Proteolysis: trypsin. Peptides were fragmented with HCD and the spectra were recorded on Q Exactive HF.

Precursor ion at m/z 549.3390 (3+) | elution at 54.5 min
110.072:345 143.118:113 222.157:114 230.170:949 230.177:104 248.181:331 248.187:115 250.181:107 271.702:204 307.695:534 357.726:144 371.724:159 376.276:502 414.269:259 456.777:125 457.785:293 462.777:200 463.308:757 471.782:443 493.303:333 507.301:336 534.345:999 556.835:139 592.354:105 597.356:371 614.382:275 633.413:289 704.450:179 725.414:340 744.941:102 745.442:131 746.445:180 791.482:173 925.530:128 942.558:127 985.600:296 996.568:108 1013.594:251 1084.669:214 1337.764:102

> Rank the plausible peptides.
[+229.1629]-IRDQLSAVASK[+229.1629] (99%)

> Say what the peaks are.
whole tag 230.170
b2²⁺ 250.181
b3²⁺ 307.695
b4²⁺ 371.724
y1 376.276
b6-H2O²⁺ 462.777
y2 463.308
b6²⁺ 471.782
b7²⁺ 507.301
y3 534.345
b8²⁺ 556.835
b9²⁺ 592.354
b3-NH3 597.356
b3 614.382
y4 633.413
y5 704.450
b4-NH3 725.414
y6 791.482
b6-NH3 925.530
b6 942.558
a7 985.600
b7-NH3 996.568
b7 1013.594

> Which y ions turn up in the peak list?
y1, y2, y3, y4, y5 and y6.

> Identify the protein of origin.
COMM domain-containing protein 9 (COMMD9, Q9P000), residues 188 to 198.

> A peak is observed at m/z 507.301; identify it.
At m/z 507.301 the ion is b7²⁺, which denotes the first 7 residues (IRDQLSA), charge 2+.

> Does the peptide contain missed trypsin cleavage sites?
1, located after R2.